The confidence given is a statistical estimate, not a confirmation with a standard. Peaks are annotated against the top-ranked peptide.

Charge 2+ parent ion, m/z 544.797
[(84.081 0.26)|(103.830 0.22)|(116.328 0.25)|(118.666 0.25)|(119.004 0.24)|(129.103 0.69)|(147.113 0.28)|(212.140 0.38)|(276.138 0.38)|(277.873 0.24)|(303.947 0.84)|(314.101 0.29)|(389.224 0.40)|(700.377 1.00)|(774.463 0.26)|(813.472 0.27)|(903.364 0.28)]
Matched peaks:
147.113  y1
700.377  y6
813.472  y7
276.138  b2
389.224  b3
129.103  y1-H2O
212.140  b2-CH4SO
84.081  imm K-NH3
First choice: M[Oxidation]KLPGRENK
Certainty: highly likely, 90%
Runners-up: none
Chemical formula: C45H81N15O14S; Calculated mass: 1087.5808 Da; Share of listed intensity explained: 56%; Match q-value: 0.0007; Protein match: Large ribosomal subunit protein eL18 (Rpl18, P35980); Location: 70-78; Protein's organism: Mus musculus; Residues the ladder does not order: M1-K2, P4-N8

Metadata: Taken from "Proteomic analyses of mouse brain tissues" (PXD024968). This sample is of Mus musculus origin. Peptides were produced with trypsin as the protease. Note that the data were acquired on Q Exactive HF with HCD fragmentation.